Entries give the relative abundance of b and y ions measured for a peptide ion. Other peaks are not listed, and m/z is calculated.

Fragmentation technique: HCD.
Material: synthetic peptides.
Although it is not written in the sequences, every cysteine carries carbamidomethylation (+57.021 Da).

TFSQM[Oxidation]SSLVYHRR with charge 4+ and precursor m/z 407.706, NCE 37
175.119 999 y(1)
234.643 121 y(3)++
249.123 616 b(2)
316.175 358 y(4)++
331.220 40 y(2)
336.155 90 b(3)
365.709 654 y(5)++
422.251 669 y(6)++
464.214 111 b(4)
465.767 687 y(7)++
468.279 129 y(3)
509.283 708 y(8)++
582.801 48 y(9)++
631.342 167 y(4)
730.411 54 y(5)

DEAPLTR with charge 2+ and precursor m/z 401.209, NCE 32
175.119 225 y(1)
243.655 350 y(4)++
245.077 804 b(2)
276.167 92 y(2)
279.174 16 y(5)++
316.114 40 b(3)
389.251 166 y(3)
486.303 999 y(4)
557.341 561 y(5)

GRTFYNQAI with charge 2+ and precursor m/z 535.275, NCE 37
132.102 711 y(1)
203.139 290 y(2)
214.130 123 b(2)
313.158 55 b(5)++
315.178 80 b(3)
370.180 119 b(6)++
462.246 853 b(4)
625.309 937 b(5)
739.352 999 b(6)
867.411 550 b(7)
938.448 144 b(8)

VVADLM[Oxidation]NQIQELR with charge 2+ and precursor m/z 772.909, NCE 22
175.119 323 y(1)
199.144 377 b(2)
270.181 164 b(3)
288.203 254 y(2)
385.208 198 b(4)
417.246 388 y(3)
498.292 159 b(5)
524.266 47 y(8)++
545.304 544 y(4)
580.808 137 y(9)++
638.322 162 y(10)++
645.328 169 b(6)
658.388 307 y(5)
673.840 999 y(11)++
723.375 148 y(12)++
759.371 66 b(7)
786.447 129 y(6)
887.429 116 b(8)
900.490 347 y(7)
1000.513 185 b(9)
1047.525 350 y(8)
1128.572 99 b(10)
1160.609 152 y(9)
1257.614 72 b(11)
1275.636 205 y(10)
1346.673 289 y(11)
1370.698 92 b(12)

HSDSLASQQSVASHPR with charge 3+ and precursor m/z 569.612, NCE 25
175.119 47 y(1)
225.098 146 b(2)
248.635 58 y(4)++
272.172 347 y(2)
284.154 123 y(5)++
306.143 200 b(6)++
333.688 117 y(6)++
349.659 165 b(7)++
377.204 144 y(7)++
409.231 148 y(3)
413.688 117 b(8)++
441.233 172 y(8)++
477.717 226 b(9)++
496.263 397 y(4)
505.262 105 y(9)++
521.233 371 b(10)++
540.241 228 b(5)
548.778 154 y(10)++
567.300 999 y(5)
606.286 128 b(12)++
611.278 533 b(6)
666.368 359 y(6)
698.310 213 b(7)
718.332 131 b(14)++
741.868 151 y(14)++
753.400 707 y(7)
785.384 235 y(15)++
826.369 221 b(8)
881.459 297 y(8)
954.428 95 b(9)

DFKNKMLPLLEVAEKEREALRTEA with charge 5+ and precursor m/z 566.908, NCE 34
263.103 84 b(2)
317.171 15 b(5)++
382.692 85 b(6)++
391.198 28 b(3)
401.554 19 y(10)+++
439.234 180 b(7)++
444.569 17 y(11)+++
468.248 111 y(12)+++
473.259 61 y(8)++
476.246 9 y(4)
487.760 43 b(8)++
501.270 168 y(13)+++
505.241 49 b(4)
537.781 78 y(9)++
544.302 164 b(9)++
581.979 202 y(15)+++
589.330 16 y(5)
600.844 55 b(10)++
601.828 223 y(10)++
619.674 127 y(16)+++
629.341 11 b(16)+++
633.336 90 b(5)
652.025 999 y(17)+++
660.367 20 y(6)
665.365 69 b(11)++
666.349 338 y(11)++
689.720 60 y(18)+++
701.868 585 y(12)++
751.402 406 y(13)++
764.376 73 b(6)
789.410 14 y(7)
815.923 463 y(14)++
872.465 559 y(15)++
877.460 60 b(7)
929.007 203 y(16)++
945.511 9 y(8)
977.534 36 y(17)++

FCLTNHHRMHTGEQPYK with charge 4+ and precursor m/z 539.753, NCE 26
147.113 88 y(1)
308.106 133 b(2)
407.229 37 y(3)
411.703 13 y(7)++
421.190 16 b(3)
507.577 14 y(12)+++
522.238 41 b(4)
545.592 19 y(13)+++
579.274 179 y(14)+++
583.928 56 b(14)+++
616.969 999 y(15)+++
623.803 35 y(10)++
670.312 657 y(16)+++
692.333 101 y(11)++
721.352 37 y(6)
760.862 19 y(12)++
822.399 17 y(7)
875.388 51 b(14)++

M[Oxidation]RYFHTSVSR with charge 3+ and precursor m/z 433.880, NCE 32
175.119 141 y(1)
262.151 89 y(2)
275.153 18 y(5)++
304.144 43 b(2)
343.683 64 y(6)++
361.219 176 y(3)
376.171 143 b(5)++
426.695 56 b(6)++
448.251 732 y(4)
467.207 112 b(3)
470.211 15 b(7)++
498.749 13 y(8)++
549.299 999 y(5)
614.276 490 b(4)
686.358 54 y(6)
751.334 55 b(5)